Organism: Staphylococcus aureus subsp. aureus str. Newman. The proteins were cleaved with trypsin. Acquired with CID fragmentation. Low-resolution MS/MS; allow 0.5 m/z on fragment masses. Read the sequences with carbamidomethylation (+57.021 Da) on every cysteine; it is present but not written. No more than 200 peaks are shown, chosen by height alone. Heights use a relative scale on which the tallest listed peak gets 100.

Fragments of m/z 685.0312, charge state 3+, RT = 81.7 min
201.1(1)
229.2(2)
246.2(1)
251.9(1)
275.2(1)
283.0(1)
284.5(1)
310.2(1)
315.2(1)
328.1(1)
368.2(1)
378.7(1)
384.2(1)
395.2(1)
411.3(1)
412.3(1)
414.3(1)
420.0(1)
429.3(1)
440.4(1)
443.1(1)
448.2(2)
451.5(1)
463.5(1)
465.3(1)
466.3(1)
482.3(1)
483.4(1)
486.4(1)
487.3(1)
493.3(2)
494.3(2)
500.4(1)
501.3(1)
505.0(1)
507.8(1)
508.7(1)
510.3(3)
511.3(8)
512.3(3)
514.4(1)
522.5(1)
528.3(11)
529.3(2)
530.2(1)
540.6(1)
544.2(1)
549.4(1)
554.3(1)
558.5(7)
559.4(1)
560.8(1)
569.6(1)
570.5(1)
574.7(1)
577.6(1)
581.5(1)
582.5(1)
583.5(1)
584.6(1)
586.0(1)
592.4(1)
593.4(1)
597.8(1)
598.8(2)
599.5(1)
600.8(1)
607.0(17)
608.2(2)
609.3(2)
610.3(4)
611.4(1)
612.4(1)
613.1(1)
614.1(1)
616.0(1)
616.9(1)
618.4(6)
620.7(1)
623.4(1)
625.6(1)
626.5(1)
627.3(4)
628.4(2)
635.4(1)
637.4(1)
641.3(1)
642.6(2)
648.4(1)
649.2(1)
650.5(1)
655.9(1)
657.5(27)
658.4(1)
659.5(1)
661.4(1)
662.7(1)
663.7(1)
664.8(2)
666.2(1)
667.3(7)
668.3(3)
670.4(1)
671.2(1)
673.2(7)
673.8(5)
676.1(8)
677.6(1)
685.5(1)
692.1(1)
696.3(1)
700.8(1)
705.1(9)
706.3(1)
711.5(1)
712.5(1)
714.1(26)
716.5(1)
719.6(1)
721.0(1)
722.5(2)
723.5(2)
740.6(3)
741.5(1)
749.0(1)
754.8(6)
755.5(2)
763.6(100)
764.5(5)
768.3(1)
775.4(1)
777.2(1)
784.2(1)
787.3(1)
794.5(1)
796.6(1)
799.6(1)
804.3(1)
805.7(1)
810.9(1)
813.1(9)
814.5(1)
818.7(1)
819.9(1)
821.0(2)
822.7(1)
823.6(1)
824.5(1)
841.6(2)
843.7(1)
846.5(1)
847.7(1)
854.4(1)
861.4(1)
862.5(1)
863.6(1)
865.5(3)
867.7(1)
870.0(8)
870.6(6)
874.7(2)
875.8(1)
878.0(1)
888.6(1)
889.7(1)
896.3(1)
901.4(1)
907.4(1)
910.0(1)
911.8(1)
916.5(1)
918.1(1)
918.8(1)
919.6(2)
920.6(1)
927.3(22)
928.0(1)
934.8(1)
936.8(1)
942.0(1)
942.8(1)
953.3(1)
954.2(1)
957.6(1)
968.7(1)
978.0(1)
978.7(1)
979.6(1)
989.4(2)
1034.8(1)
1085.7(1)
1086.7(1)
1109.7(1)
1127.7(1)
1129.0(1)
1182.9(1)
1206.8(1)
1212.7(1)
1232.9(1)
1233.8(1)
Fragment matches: 865.5 (y8) | 558.5 (y10++) | 607.0 (y11++) | 657.5 (y12++) | 714.1 (y13++) | 763.6 (y14++) | 813.1 (y15++) | 870.0 (y16++) | 927.3 (y17++) | 618.4 (y17+++) | 528.3 (b5) | 627.3 (b6) | 740.6 (b7) | 705.1 (y13-H2O++) | 510.3 (b5-H2O) | 511.3 (b5-NH3) | 610.3 (b6-NH3) | 722.5 (b7-H2O) | 723.5 (b7-NH3) | 512.3 (b5-NH3 isotope) | 611.4 (b6-NH3 isotope) | 628.4 (b6 isotope) | 741.5 (b7 isotope)
Putative peptide: SLNNVVLTPHIGNATFEAR
Reliability: firm, 99%
Calculated monoisotopic mass: 2052.0752 Da
Error: -1.7 ppm
Cleavages seen: 9 of 18
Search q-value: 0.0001
Taxon: Staphylococcus aureus
Stretches of unproven order: S1-L2, H10-I11, G12-R19